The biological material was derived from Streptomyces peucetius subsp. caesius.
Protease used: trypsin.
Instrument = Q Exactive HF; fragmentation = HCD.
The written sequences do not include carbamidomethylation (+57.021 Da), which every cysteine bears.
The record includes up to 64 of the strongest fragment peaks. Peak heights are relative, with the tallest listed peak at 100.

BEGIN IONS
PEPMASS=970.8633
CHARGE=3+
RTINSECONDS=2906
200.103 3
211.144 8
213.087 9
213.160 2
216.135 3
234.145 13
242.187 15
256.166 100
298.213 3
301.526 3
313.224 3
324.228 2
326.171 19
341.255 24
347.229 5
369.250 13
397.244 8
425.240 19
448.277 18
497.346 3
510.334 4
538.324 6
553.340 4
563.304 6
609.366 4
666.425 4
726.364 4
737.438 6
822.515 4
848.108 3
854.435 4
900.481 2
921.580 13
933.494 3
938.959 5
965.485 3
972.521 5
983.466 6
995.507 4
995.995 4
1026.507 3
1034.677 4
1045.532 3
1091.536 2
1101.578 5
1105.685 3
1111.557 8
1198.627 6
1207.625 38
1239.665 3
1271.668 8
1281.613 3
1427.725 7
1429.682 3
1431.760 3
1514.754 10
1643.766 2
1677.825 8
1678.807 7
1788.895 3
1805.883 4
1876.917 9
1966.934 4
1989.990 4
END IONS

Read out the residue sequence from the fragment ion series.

From precursor m/z 970.8633 and charge 3+, the neutral mass comes to 2909.568 Da.

Reading from the C-terminal end, the y series starts at water plus a proton (19.018):
y2 234.145: +215.127 = a mass that would fit K + S
y3 347.229: +113.084 = L/I
y4 448.277: +101.048 = T
y5 563.304: +115.027 = D
y6 726.364: +163.060 = Y
y7 854.435: +128.071 = Q
y8 983.466: +129.031 = E
y9 1111.557: +128.091 = K
y10 1239.665: +128.108 = K
y12 1427.725: +188.060 = a mass that would fit G + M, or S + T
y13 1514.754: +87.029 = S
y14 1677.825: +163.071 = Y
y15 1805.883: +128.058 = Q
y16 1876.917: +71.034 = A
y17 1989.990: +113.073 = L/I
The last y ion falls 920.59 short of MH+, which corresponds to residues left unassigned

b ladder, starting at 1.007 for a proton, read from the N-terminus:
b ion 256.166: +255.159 = a mass that would fit R + V
b ion 369.250: +113.084 = L/I
b ion 497.346: +128.096 = K
b ion 822.515: +325.169 = residues left unassigned
b ion 921.580: +99.065 = V
b ion 1034.677: +113.097 = L/I

So far the sequence reads [255.159]LK[325.169]VLAQYS[188.060]KKEQYDTL[215.127], with masses in place of the unread parts. Any L could be I.

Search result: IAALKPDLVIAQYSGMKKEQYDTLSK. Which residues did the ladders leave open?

IAA accounts for the 255.159 gap (calc. 255.158).
PDL accounts for the 325.169 gap (calc. 325.164).
GM accounts for the 188.060 gap (calc. 188.062).
SK accounts for the 215.127 gap (calc. 215.127).
The whole peptide comes to 2909.557 Da, against 2909.568 measured.

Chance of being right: 99%
Labelled peaks: 200.103 -> int AQ, 213.087 -> int PD, 213.160 -> int LV, 216.135 -> y2-H2O, 234.145 -> y2, 242.187 -> int LK, 256.166 -> b3, 313.224 -> int ALK, 326.171 -> int PDL, 341.255 -> a4, 347.229 -> y3, 369.250 -> b4, 425.240 -> int PDLV, 448.277 -> y4, 497.346 -> b5, 538.324 -> int PDLVI, 563.304 -> y5, 726.364 -> y6, 822.515 -> b8, 854.435 -> y7, 921.580 -> b9, 938.959 -> y16(2+), 983.466 -> y8, 995.507 -> y17(2+), 1034.677 -> b10, 1101.578 -> y19(2+), 1105.685 -> b11, 1111.557 -> y9, 1198.627 -> y21-H2O(2+), 1207.625 -> y21(2+), 1239.665 -> y10, 1271.668 -> y22(2+), 1427.725 -> y12, 1514.754 -> y13, 1677.825 -> y14, 1805.883 -> y15, 1876.917 -> y16, 1989.990 -> y17